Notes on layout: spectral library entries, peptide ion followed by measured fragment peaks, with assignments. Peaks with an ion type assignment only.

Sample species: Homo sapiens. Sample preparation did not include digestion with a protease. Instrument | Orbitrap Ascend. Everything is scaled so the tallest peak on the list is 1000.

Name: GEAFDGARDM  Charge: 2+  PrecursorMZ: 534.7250
120.081 [201][imm(F)] 159.077 [279][a2] 187.071 [323][b2] 191.118 [153][int AF-28] 219.113 [17][int AF]
230.113 [19][a3] 240.098 [17][b3-18] 258.109 [192][b3] 263.104 [16][int FD] 265.085 [20][y2]
334.140 [62][int AFD] 377.183 [40][a4] 400.194 [24][int DGAR] 405.177 [16][b4] 421.187 [59][y3]
492.225 [61][y4] 549.245 [594][y5] 646.260 [40][y6-18] 664.272 [1000][y6] 804.364 [17][b8]
811.341 [743][y7] 882.378 [736][y8] 919.397 [44][b9]
Confidence: 99%

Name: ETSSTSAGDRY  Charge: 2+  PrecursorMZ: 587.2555
203.103 [124][a2] 213.087 [96][b2-18] 231.098 [63][b2] 300.119 [60][b3-18] 338.182 [84][y2]
376.172 [37][y7-18(2+)] 385.179 [32][y7(2+)] 387.151 [44][b4-18] 510.231 [388][y4] 581.269 [486][y5]
668.300 [1000][y6] 769.350 [528][y7] 856.383 [332][y8] 943.413 [831][y9]
Confidence: 99%